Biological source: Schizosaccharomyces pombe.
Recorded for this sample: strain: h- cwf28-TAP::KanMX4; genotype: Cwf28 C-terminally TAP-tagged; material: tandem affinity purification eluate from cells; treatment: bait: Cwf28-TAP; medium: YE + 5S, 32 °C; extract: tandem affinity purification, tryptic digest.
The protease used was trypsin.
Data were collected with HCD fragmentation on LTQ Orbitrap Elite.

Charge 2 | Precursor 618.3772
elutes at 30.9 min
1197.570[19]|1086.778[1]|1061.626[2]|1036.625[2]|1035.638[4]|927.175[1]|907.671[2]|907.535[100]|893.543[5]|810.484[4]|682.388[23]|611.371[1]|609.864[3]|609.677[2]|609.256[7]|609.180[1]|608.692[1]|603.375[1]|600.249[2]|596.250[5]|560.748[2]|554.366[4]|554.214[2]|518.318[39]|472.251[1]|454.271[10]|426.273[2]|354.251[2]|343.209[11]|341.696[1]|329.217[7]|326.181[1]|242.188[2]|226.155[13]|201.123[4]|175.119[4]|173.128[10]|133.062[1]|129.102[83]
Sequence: SIKPKPLEPAR, 0.99
Mods: none
Elemental formula: C56H98N16O15
Mass error: +0.1 ppm
Matched intensity: 65%
Source protein: Pre-mRNA-splicing factor cwf10 (cwf10, O94316)
Organism: Schizosaccharomyces pombe
Stretches of unproven order: S1-I2, P6-L7, P9-A10
What each peak is: 173.128 (a(2)); 175.119 (y(1)); 201.123 (b(2)); 226.155 (int(KP)); 242.188 (int(IK)); 326.181 (y(3)-NH3); 329.217 (b(3)); 341.696 (y(6)²⁺); 343.209 (y(3)); 354.251 (int(KPK)); 426.273 (b(4)); 454.271 (y(8)²⁺); 472.251 (y(4)); 518.318 (y(9)²⁺); 554.366 (b(5)); 609.864 (parent-NH3²⁺); 682.388 (y(6)); 810.484 (y(7)); 893.543 (b(8)); 907.535 (y(8)); 1035.638 (y(9)); 1061.626 (b(10))